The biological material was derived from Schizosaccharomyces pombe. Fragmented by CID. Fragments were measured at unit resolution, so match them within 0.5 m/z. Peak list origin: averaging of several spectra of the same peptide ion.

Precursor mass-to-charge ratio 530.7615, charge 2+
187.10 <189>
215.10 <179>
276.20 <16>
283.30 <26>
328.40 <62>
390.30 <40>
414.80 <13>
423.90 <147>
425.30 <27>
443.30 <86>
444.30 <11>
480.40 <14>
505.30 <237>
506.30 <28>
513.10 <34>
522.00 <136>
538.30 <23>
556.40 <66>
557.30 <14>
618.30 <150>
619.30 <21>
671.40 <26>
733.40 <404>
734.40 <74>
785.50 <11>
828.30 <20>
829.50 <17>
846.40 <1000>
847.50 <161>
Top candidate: DVVLEDNEK (45%); alternatively DVVELDNEK (45%)
The peaks leave doubt about the order of one residue pair.
Marked peaks (best match): y7 = 846.40, y4 = 505.30, a2 = 187.10, b2 = 215.10, y7 M+1 = 847.50, y7^2 = 423.90, prec-H2O^2 = 522.00, b5 = 556.40, y3 = 390.30, y4 M+1 = 506.30, b6 = 671.40, b5-H2O = 538.30, y2 = 276.20, b5 M+1 = 557.30, b7 = 785.50